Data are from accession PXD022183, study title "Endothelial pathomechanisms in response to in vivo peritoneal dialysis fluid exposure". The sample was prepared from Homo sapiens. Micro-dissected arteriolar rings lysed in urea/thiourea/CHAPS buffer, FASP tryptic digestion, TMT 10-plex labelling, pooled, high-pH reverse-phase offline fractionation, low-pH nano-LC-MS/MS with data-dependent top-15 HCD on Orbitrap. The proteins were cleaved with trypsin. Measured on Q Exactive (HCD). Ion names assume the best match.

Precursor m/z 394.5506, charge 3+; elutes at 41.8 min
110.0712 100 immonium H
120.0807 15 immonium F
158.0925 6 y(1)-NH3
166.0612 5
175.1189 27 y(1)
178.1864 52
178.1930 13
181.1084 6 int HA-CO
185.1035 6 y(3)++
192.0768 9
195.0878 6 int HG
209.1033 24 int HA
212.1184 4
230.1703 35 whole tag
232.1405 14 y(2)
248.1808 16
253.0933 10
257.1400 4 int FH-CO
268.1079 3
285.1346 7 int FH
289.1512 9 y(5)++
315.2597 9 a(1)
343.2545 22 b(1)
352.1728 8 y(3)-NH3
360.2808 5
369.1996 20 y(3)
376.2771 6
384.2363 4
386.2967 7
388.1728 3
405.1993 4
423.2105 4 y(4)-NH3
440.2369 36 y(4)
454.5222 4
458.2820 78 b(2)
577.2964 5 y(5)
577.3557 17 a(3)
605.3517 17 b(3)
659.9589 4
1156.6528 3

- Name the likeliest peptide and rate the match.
    (tmt)-LDFHAHGR (99%)